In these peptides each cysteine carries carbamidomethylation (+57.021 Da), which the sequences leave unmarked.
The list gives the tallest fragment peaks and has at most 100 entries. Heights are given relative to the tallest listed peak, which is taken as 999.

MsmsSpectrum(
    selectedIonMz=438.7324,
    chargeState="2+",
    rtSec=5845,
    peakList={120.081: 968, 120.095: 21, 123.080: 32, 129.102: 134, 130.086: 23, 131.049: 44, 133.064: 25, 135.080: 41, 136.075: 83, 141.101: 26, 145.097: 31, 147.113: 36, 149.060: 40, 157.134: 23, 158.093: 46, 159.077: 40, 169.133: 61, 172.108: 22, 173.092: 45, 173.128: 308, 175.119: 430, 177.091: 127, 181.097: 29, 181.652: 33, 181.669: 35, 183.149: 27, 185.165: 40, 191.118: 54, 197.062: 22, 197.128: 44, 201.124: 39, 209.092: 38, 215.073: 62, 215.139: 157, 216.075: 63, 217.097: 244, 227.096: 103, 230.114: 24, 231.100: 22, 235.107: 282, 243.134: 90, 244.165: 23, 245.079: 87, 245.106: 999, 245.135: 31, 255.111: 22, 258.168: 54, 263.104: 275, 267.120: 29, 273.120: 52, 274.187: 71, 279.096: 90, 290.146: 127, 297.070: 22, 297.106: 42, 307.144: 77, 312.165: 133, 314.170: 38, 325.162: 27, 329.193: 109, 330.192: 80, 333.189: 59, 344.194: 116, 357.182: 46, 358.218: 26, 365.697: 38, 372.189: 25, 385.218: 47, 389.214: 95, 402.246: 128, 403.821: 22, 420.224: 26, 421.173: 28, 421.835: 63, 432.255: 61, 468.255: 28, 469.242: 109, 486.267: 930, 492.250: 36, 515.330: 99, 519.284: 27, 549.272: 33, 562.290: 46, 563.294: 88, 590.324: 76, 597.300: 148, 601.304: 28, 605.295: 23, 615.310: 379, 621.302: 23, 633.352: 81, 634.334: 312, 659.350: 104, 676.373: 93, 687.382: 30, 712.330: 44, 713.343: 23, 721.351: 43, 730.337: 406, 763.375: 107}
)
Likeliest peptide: IEAAYPGR
ID confidence: 99%
Modifications: none; Formula: C39H61N11O12; Cleavages seen: 5 of 7; Species: Mycobacterium tuberculosis; Neutral mass: 875.450 Da
Interpreted peaks: 175.119 [y1] | 634.334 [y6] | 215.139 [a2] | 312.165 [y3-17] | 329.193 [y3] | 763.375 [y7] | 243.134 [b2] | 563.294 [y5] | 136.075 [imm. Y] | 158.093 [y1-17] | 314.170 [b3]
Probably mixed in: FDEPVDR/2 at m/z 439.21, with 263.104 [b2] | 290.146 [y2] | 389.214 [y3] | 486.267 [y4] | 615.310 [y5] | 730.337 [y6]

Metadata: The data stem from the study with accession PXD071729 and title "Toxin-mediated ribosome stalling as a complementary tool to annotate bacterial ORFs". Origin (species): Mycobacterium tuberculosis H37Rv. The protease used was trypsin. Source instrument: Orbitrap Eclipse.